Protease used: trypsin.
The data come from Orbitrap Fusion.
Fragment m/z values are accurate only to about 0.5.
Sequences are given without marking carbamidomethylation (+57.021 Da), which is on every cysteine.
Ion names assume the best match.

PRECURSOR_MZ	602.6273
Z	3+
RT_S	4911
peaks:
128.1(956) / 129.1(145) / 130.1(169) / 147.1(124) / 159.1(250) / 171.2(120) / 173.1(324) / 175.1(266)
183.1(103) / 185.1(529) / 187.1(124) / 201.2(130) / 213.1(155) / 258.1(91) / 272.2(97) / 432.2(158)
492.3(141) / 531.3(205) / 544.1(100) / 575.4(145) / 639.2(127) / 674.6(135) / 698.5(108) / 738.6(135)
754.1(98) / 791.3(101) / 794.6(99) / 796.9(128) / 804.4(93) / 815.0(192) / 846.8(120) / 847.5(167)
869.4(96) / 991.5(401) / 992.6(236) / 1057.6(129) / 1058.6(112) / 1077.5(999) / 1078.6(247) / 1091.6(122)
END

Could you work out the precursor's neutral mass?
Taking the proton mass 1.00728 off the m/z and then multiplying by 3 gives 1804.860 Da.

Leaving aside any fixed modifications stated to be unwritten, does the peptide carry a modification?
Yes, record oxidation on M11.

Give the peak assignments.
175.1 y_1 +R; 492.3 y_4 +GIF; 869.4 y_7 +MVM[Oxidation]; 846.8 y_14^2+; 201.2 b_2 +LS; 794.6 y_13-H2O^2+; 183.1 b_2-H2O; 575.4 b_10-H2O^2+; 173.1 a_2

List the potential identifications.
1. LSEQNLDHMVM[Oxidation]GIFR - 0.98

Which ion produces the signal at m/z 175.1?
m/z 175.1 is y_1: the last residue (R), charge 1+.

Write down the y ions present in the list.
y1, y4, y7 and y14.

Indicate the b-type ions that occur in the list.
b2.

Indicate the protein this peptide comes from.
Thiamine pyrophosphate enzyme-like TPP-binding protein (MSMEI_4527, I7GCM1), residues 304 to 318 (shared; other genes: 1).